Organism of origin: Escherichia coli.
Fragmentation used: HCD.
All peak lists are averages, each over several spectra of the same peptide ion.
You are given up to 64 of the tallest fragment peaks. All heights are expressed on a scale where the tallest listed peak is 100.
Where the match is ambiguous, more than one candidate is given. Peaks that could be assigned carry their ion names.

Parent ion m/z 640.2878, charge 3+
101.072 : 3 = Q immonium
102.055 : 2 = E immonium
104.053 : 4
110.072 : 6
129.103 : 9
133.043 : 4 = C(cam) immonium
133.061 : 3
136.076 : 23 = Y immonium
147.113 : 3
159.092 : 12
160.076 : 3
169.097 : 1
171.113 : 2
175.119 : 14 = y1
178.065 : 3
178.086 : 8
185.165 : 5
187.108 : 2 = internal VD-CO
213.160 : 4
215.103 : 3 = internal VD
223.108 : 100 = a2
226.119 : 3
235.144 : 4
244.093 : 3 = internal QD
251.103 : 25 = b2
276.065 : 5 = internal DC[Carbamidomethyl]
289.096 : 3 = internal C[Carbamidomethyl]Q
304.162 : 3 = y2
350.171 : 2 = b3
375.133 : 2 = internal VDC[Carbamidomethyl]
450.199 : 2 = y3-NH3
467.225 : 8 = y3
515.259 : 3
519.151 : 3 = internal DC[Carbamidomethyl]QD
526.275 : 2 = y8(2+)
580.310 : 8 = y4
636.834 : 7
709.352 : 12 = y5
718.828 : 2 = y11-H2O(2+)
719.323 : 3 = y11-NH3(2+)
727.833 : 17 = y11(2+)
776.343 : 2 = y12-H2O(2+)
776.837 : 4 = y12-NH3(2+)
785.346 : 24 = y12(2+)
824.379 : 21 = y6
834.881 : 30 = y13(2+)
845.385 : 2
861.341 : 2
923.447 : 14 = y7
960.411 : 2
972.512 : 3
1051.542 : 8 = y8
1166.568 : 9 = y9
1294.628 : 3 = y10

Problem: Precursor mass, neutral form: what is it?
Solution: Applying (m/z − 1.00728) × 3 yields 1917.842 Da.

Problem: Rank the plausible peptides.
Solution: SYVDC[Carbamidomethyl]QDKVDELYER
Est. probability: 99%